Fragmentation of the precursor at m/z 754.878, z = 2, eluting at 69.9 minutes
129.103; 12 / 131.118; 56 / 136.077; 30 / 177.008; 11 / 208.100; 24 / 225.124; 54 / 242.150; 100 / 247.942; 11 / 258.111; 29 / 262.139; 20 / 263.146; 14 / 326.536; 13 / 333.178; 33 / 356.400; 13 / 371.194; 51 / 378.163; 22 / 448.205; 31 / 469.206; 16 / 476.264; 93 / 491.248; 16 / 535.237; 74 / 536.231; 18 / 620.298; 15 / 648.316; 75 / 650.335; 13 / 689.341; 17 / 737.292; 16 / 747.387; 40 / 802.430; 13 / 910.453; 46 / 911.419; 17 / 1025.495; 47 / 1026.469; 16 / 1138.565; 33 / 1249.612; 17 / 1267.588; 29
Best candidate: IQELDYVLSDADK (prob. 0.99)
PTMs: none
Theoretical neutral mass: 1507.7406 Da
Explained intensity: 68%
Taxon: Streptococcus pneumoniae
Order not shown by the fragments: I1-Q2, D12-K13
Identified fragments:
y1-H2O: 129.10
immonium Y: 136.08
b2-NH3: 225.12
b2: 242.15
internal QE: 258.11
y2: 262.14
y3: 333.18
b3: 371.19
internal DYV: 378.16
y4: 448.21
internal LDYV: 491.25
y5: 535.24
y6: 648.32
y12-H2O 2+: 689.34
y7: 747.39
y8: 910.45
y9: 1025.50
y10: 1138.57
y11-H2O: 1249.61
y11: 1267.59

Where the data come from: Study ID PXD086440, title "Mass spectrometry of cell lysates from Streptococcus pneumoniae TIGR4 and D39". Organisms in this study: Streptococcus pneumoniae TIGR4 and Streptococcus pneumoniae D39. Filtered lysates separated on Superdex 75 SEC; fractions 4-5 concentrated (10 kDa cutoff), run on 12% SDS-PAGE, Coomassie-stained bands excised and trypsin-digested; LC-MS/MS on Q Exactive HF. Sample details: strain: TIGR4; genotype: wild type; material: cell lysate; extract: size-exclusion fractions 4-5, >10 kDa, SDS-PAGE band. The digest was prepared with trypsin. Source instrument: Q Exactive HF.